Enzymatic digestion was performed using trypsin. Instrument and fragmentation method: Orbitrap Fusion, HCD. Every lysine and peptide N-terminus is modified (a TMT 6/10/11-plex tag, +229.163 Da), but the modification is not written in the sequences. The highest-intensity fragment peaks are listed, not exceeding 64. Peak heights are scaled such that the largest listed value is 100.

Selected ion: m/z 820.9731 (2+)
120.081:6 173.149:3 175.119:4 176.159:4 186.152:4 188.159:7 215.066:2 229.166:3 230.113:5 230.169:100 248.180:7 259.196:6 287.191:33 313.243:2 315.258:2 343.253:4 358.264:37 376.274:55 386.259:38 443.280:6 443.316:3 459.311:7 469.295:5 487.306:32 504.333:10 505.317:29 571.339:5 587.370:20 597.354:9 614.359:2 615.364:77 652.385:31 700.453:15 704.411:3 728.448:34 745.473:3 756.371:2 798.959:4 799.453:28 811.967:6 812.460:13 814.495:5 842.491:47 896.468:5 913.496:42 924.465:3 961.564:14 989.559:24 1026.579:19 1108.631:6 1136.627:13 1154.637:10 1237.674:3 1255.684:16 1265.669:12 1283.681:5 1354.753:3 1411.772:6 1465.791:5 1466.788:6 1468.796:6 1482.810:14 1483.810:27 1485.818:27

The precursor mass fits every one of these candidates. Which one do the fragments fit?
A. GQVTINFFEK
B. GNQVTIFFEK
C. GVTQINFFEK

C, peptide GVTQINFFEK. Matched fragment ions of the b and y series: 14 for A, 10 for B and 18 for C.

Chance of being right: 99%
Annotated peaks:
m/z 120.081: F immonium
m/z 230.113: int TQ
m/z 230.169: whole tag
m/z 259.196: a1
m/z 287.191: b1
m/z 358.264: a2
m/z 376.274: y1
m/z 386.259: b2
m/z 459.311: a3
m/z 469.295: b3-H2O
m/z 487.306: b3
m/z 505.317: y2
m/z 587.370: a4
m/z 597.354: b4-H2O
m/z 615.364: b4
m/z 652.385: y3
m/z 700.453: a5
m/z 728.448: b5
m/z 799.453: y4
m/z 811.967: p-H2O++
m/z 812.460: p-NH3++
m/z 814.495: a6
m/z 842.491: b6
m/z 896.468: y5-NH3
m/z 913.496: y5
m/z 961.564: a7
m/z 989.559: b7
m/z 1026.579: y6
m/z 1108.631: a8
m/z 1136.627: b8
m/z 1154.637: y7
m/z 1237.674: y8-H2O
m/z 1255.684: y8
m/z 1265.669: b9
m/z 1354.753: y9